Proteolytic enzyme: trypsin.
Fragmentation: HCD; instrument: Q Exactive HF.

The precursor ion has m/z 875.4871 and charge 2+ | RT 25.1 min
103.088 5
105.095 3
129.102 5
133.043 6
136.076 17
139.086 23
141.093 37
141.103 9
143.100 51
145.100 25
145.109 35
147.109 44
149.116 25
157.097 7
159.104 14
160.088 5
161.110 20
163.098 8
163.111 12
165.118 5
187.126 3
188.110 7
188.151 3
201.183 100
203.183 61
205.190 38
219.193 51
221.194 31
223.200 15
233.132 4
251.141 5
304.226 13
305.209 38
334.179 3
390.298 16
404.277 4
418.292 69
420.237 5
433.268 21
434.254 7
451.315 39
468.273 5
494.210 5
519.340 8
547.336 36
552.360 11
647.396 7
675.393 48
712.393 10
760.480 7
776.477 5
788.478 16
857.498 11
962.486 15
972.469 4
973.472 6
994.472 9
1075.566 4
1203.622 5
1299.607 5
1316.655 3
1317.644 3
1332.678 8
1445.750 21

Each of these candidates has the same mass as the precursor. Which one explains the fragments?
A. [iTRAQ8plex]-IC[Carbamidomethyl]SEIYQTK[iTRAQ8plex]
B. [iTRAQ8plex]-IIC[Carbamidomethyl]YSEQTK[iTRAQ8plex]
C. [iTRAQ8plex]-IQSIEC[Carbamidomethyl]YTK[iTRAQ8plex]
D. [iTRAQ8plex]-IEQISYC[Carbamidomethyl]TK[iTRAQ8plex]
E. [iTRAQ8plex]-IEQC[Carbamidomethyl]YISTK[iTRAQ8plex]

D, peptide [iTRAQ8plex]-IEQISYC[Carbamidomethyl]TK[iTRAQ8plex].

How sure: 0.99
Peaks accounted for: C(cam) immonium = 133.043; Y immonium = 136.076; intact tag = 305.209; a1 = 390.298; b1 = 418.292; y1 = 451.315; a2 = 519.340; b2 = 547.336; y2 = 552.360; a3 = 647.396; b3 = 675.393; y3 = 712.393; a4 = 760.480; b4 = 788.478; b5-H2O = 857.498; y5 = 962.486; y6 = 1075.566; y7 = 1203.622; y8 = 1332.678